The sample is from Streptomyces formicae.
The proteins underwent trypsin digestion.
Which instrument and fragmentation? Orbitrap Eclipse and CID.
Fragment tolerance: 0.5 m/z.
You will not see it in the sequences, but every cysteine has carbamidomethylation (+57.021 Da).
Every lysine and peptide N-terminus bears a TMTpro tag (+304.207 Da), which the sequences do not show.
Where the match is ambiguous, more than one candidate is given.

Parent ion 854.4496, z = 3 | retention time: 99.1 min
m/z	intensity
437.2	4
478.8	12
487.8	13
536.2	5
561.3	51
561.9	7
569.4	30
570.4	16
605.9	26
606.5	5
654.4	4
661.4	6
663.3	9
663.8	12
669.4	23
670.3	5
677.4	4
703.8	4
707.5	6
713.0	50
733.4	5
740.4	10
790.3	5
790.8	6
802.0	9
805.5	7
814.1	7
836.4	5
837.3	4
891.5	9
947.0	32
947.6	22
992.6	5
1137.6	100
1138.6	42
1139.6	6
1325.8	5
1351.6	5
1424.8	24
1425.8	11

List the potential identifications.
SALTLTTFADVPWNAPYYAR [high, 99%]

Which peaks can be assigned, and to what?
669.4 y(5), 740.4 y(6), 1137.6 y(9), 569.4 y(9)^2, 1351.6 y(11), 677.4 b(4), 891.5 b(6), 992.6 b(7), 605.9 b(9)^2, 1325.8 b(10), 663.8 b(10)^2, 1424.8 b(11), 713.0 b(11)^2, 947.0 b(15)^2, 654.4 b(10)-18^2, 670.3 y(5)+i, 1138.6 y(9)+i, 1425.8 b(11)+i